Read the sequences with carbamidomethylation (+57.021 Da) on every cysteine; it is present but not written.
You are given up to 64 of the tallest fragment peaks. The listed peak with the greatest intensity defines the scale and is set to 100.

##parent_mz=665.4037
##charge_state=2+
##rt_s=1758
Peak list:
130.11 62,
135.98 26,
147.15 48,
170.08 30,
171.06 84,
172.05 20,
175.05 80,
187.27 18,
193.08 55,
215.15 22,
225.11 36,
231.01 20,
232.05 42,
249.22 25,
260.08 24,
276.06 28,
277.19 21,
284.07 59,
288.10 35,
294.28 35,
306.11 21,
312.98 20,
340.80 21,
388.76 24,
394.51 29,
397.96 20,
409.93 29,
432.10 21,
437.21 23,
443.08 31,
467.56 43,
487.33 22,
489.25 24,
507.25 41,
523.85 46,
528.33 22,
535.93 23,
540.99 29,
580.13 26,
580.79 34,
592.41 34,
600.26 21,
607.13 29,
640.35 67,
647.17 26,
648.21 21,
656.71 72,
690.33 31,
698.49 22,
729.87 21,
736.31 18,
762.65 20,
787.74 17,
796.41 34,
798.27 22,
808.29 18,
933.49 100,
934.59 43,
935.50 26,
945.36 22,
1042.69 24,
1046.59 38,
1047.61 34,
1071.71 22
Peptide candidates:
  VAILHRPGPELK (0.99)
Mods: none
Calculated monoisotopic mass: 1328.7929 Da
Precursor mass error: -0.0 ppm
Explained intensity: 37%
Cleavages seen: 7 of 11
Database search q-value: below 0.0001
From protein: Arginine deiminase (arcA, I7GE59)
Protein positions: 17-28
Taxon: Mycolicibacterium smegmatis
Precursor neutral mass: 1328.793 Da
Peak labels: {"y1": 147.15, "b2": 171.06, "y2": 260.08, "b3": 284.07, "y8^2": 467.56, "y9^2": 523.85, "b10^2": 535.93, "y10^2": 580.79, "b11^2": 592.41, "y6": 640.35, "prec-H2O^2": 656.71, "b6": 690.33, "y7": 796.41, "y8": 933.49, "y8+i": 934.59, "y9": 1046.59}

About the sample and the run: Species of origin: Mycolicibacterium smegmatis. Conditions of this sample: material: whole cells; medium: Middlebrook 7H9; time: mid-exponential phase (OD600 0.8); genotype: nagA deletion mutant. Protease: trypsin. Instrument of acquisition: Orbitrap Fusion. The fragment scans are low resolution (about ±0.5 m/z).